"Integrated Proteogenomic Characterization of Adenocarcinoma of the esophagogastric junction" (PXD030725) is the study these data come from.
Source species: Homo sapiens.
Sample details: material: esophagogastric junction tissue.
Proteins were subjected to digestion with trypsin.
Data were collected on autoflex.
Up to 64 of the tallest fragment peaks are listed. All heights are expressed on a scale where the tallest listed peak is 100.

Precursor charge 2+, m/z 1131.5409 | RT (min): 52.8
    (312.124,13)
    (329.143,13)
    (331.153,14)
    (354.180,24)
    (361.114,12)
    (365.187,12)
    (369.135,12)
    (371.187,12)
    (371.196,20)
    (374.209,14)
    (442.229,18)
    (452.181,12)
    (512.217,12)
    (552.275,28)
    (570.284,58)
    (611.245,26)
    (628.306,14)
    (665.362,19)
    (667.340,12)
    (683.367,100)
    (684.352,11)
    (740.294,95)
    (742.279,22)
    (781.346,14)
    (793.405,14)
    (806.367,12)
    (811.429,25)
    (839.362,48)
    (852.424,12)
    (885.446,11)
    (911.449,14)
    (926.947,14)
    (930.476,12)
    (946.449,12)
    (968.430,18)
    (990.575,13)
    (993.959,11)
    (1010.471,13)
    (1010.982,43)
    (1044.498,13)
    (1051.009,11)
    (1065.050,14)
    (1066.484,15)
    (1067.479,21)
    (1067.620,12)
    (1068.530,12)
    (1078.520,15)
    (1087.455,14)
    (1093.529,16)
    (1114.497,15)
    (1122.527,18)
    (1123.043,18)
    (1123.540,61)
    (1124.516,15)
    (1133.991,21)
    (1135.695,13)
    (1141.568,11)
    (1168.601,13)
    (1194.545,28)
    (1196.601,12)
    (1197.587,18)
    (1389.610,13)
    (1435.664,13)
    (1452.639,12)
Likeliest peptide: ELQAQLQEQQVQVEMDMSK 99%
PTMs: none | Chemical formula: C93H156N26O35S2 | Mass error: +0.2 ppm | Backbone bonds with an ion: 12 of 18 | Protein match: Desmin (DES, P17661) | Measured neutral mass: 2261.067 Da
What each peak is:
    (312.124,13) "?"
    (329.143,13) "?"
    (331.153,14) "?"
    (354.180,24) "?"
    (361.114,12) "?"
    (365.187,12) "y3"
    (369.135,12) "?"
    (371.187,12) "?"
    (371.196,20) "b3"
    (374.209,14) "?"
    (442.229,18) "b4"
    (452.181,12) "?"
    (512.217,12) "?"
    (552.275,28) "b5-H2O"
    (570.284,58) "b5"
    (611.245,26) "y5"
    (628.306,14) "?"
    (665.362,19) "b6-H2O"
    (667.340,12) "?"
    (683.367,100) "b6"
    (684.352,11) "?"
    (740.294,95) "y6"
    (742.279,22) "?"
    (781.346,14) "y13-H2O++"
    (793.405,14) "b7-H2O"
    (806.367,12) "?"
    (811.429,25) "b7"
    (839.362,48) "y7"
    (852.424,12) "?"
    (885.446,11) "?"
    (911.449,14) "?"
    (926.947,14) "?"
    (930.476,12) "?"
    (946.449,12) "y16++"
    (968.430,18) "?"
    (990.575,13) "?"
    (993.959,11) "?"
    (1010.471,13) "y17++"
    (1010.982,43) "?"
    (1044.498,13) "?"
    (1051.009,11) "?"
    (1065.050,14) "?"
    (1066.484,15) "y9"
    (1067.479,21) "?"
    (1067.620,12) "?"
    (1068.530,12) "b9"
    (1078.520,15) "?"
    (1087.455,14) "?"
    (1093.529,16) "?"
    (1114.497,15) "?"
    (1122.527,18) "p-H2O++"
    (1123.043,18) "p-NH3++"
    (1123.540,61) "?"
    (1124.516,15) "?"
    (1133.991,21) "?"
    (1135.695,13) "?"
    (1141.568,11) "?"
    (1168.601,13) "?"
    (1194.545,28) "y10"
    (1196.601,12) "b10"
    (1197.587,18) "?"
    (1389.610,13) "?"
    (1435.664,13) "?"
    (1452.639,12) "?"